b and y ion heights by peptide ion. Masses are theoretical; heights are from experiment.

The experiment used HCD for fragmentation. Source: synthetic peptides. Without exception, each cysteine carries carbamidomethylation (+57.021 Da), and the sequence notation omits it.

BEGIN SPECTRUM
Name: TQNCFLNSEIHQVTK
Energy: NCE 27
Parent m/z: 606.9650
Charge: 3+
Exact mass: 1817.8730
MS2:
- (147.11,3) = y1
- (230.11,36) = b2
- (248.16,6) = y2
- (306.68,2) = y5^2
- (344.16,3) = b3
- (347.23,2) = y3
- (363.22,3) = y6^2
- (471.26,4) = y8^2
- (475.29,4) = y4
- (504.19,3) = b4
- (528.28,9) = y9^2
- (584.82,10) = y10^2
- (612.35,10) = y5
- (651.26,3) = b5
- (658.35,16) = y11^2
- (725.43,7) = y6
- (738.37,20) = y12^2
- (764.34,2) = b6
- (795.39,100) = y13^2
- (854.47,4) = y7
- (859.42,2) = y14^2
- (941.51,7) = y8
- (1055.55,10) = y9
- (1168.63,4) = y10
- (1315.70,4) = y11
END SPECTRUM

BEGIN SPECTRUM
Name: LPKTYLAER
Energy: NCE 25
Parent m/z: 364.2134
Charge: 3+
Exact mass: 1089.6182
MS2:
- (175.12,19) = y1
- (211.14,2) = b2
- (244.65,2) = y4^2
- (302.18,1) = b5^2
- (304.16,13) = y2
- (339.24,1) = b3
- (375.20,70) = y3
- (440.29,2) = b4
- (440.75,21) = y7^2
- (488.28,22) = y4
- (489.27,100) = y8^2
- (603.35,11) = b5
- (651.35,20) = y5
- (716.43,1) = b6
- (752.39,70) = y6
- (880.49,8) = y7
END SPECTRUM

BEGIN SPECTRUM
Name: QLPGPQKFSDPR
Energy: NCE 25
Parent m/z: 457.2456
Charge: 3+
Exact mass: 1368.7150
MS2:
- (175.12,3) = y1
- (242.15,9) = b2
- (272.17,100) = y2
- (474.23,2) = y4
- (487.76,1) = y8^2
- (516.27,3) = y9^2
- (564.79,25) = y10^2
- (621.30,2) = y5
END SPECTRUM

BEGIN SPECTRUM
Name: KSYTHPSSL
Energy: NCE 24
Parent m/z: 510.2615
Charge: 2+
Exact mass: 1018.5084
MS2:
- (132.10,3) = y1
- (216.13,6) = b2
- (219.13,14) = y2
- (306.17,6) = y3
- (357.68,2) = b6^2
- (379.20,4) = b3
- (401.20,38) = b7^2
- (403.22,100) = y4
- (444.71,35) = b8^2
- (480.25,5) = b4
- (540.28,9) = y5
- (617.30,89) = b5
- (641.33,7) = y6
- (714.36,3) = b6
- (801.39,9) = b7
- (804.39,16) = y7
- (888.42,2) = b8
- (891.42,69) = y8
END SPECTRUM

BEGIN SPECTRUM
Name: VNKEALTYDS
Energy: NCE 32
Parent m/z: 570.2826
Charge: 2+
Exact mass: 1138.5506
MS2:
- (106.05,49) = y1
- (214.12,28) = b2
- (221.08,100) = y2
- (342.21,15) = b3
- (378.72,4) = b7^2
- (384.14,22) = y3
- (471.26,22) = b4
- (485.19,7) = y4
- (517.76,4) = b9^2
- (542.29,29) = b5
- (655.38,38) = b6
- (756.43,49) = b7
- (919.49,10) = b8
- (926.45,24) = y8
- (1034.52,8) = b9
- (1040.49,24) = y9
END SPECTRUM

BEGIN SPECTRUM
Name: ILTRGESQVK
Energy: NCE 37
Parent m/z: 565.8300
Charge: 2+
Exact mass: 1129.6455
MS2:
- (147.11,64) = y1
- (227.18,14) = b2
- (246.18,26) = y2
- (443.24,3) = b8^2
- (452.75,4) = y8^2
- (461.27,8) = y4
- (484.32,3) = b4
- (509.29,11) = y9^2
- (647.34,3) = y6
- (670.39,19) = b6
- (757.42,26) = b7
- (885.48,100) = b8
- (904.48,22) = y8
- (984.55,21) = b9
- (1017.57,10) = y9
END SPECTRUM

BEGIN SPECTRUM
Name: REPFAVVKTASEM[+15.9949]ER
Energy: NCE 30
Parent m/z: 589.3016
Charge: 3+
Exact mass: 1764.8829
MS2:
- (175.12,12) = y1
- (286.15,7) = b2
- (301.16,4) = b5^2
- (350.69,5) = b6^2
- (420.18,2) = y7^2
- (451.20,2) = y3
- (484.23,29) = y8^2
- (514.80,23) = b9^2
- (530.27,8) = b4
- (533.76,10) = y9^2
- (550.32,9) = b10^2
- (580.24,6) = y4
- (583.30,34) = y10^2
- (601.31,52) = b5
- (667.27,35) = y5
- (700.38,100) = b6
- (738.31,42) = y6
- (740.88,5) = y13^2
- (799.45,91) = b7
- (805.40,2) = y14^2
- (839.36,94) = y7
- (927.54,18) = b8
- (967.45,28) = y8
- (1066.52,7) = y9
END SPECTRUM

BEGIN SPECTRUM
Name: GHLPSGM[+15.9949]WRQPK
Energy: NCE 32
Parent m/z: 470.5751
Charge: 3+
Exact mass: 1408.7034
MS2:
- (147.11,5) = y1
- (195.09,100) = b2
- (244.17,11) = y2
- (308.17,28) = b3
- (459.73,3) = y7^2
- (503.25,5) = y8^2
- (528.33,4) = y4
- (549.28,2) = b6
- (551.78,55) = y9^2
- (608.32,15) = y10^2
- (714.40,5) = y5
- (918.46,4) = y7
- (1005.49,7) = y8
- (1102.55,1) = y9
END SPECTRUM

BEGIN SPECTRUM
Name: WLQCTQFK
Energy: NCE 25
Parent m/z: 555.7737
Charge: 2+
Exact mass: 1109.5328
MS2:
- (147.11,6) = y1
- (294.18,10) = y2
- (300.17,29) = b2
- (406.19,8) = y6^2
- (422.24,4) = y3
- (428.23,6) = b3
- (462.73,4) = y7^2
- (523.29,7) = y4
- (683.32,32) = y5
- (811.38,100) = y6
- (924.46,33) = y7
- (964.43,1) = b7
END SPECTRUM

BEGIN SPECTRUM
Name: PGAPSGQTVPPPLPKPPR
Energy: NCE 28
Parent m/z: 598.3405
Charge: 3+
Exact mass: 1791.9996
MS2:
- (155.08,5) = b2
- (175.12,2) = y1
- (226.12,10) = b3
- (297.69,9) = y5^2
- (323.17,2) = b4
- (369.22,8) = y3
- (402.76,6) = y7^2
- (410.20,2) = b5
- (451.28,27) = y8^2
- (467.22,2) = b6
- (499.81,100) = y9^2
- (549.35,2) = y10^2
- (594.37,34) = y5
- (595.28,8) = b7
- (692.41,2) = y13^2
- (696.33,12) = b8
- (707.46,3) = y6
- (735.92,2) = y14^2
- (784.45,9) = y15^2
- (795.40,30) = b9
- (804.51,19) = y7
- (892.45,2) = b10
- (901.56,18) = y8
- (998.61,36) = y9
- (1199.64,2) = b13
END SPECTRUM

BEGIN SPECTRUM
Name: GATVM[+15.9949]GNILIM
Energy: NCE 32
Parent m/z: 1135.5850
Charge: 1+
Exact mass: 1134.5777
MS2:
- (230.11,38) = b3
- (329.18,38) = b4
- (476.22,27) = b5
- (647.28,27) = b7
- (760.37,100) = b8
- (873.45,39) = b9
END SPECTRUM

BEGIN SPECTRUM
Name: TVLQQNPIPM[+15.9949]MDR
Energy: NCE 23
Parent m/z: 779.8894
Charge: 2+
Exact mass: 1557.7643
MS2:
- (175.12,8) = y1
- (201.12,13) = b2
- (290.15,7) = y2
- (314.21,8) = b3
- (442.27,11) = b4
- (570.32,13) = b5
- (623.29,18) = y10^2
- (665.27,100) = y5
- (679.83,37) = y11^2
- (684.37,23) = b6
- (875.41,84) = y7
- (894.50,23) = b8
- (989.45,34) = y8
- (1117.51,21) = y9
- (1245.57,8) = y10
END SPECTRUM

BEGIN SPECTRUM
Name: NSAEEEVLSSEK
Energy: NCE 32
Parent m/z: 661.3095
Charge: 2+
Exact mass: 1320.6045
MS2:
- (147.11,12) = y1
- (202.08,100) = b2
- (273.12,44) = b3
- (276.16,9) = y2
- (363.19,34) = y3
- (402.16,12) = b4
- (450.22,88) = y4
- (525.25,1) = y9^2
- (531.20,3) = b5
- (563.30,69) = y5
- (660.25,4) = b6
- (662.37,47) = y6
- (759.32,2) = b7
- (791.41,52) = y7
- (920.46,83) = y8
- (1049.50,84) = y9
- (1120.54,73) = y10
- (1207.57,7) = y11
END SPECTRUM

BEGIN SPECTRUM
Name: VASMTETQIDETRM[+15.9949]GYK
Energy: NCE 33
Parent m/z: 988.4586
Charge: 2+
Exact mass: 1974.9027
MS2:
- (147.11,16) = y1
- (171.11,45) = b2
- (258.14,100) = b3
- (310.18,19) = y2
- (367.20,10) = y3
- (490.23,6) = b5
- (514.23,6) = y4
- (619.28,10) = b6
- (670.33,19) = y5
- (679.32,16) = y11^2
- (720.32,10) = b7
- (743.85,6) = y12^2
- (771.38,35) = y6
- (794.37,29) = y13^2
- (848.38,23) = b8
- (859.89,26) = y14^2
- (900.42,61) = y7
- (903.41,61) = y15^2
- (938.92,32) = y16^2
- (1015.45,71) = y8
- (1128.54,55) = y9
- (1256.59,39) = y10
- (1357.64,39) = y11
- (1462.68,6) = b13
- (1486.68,19) = y12
- (1587.73,10) = y13
END SPECTRUM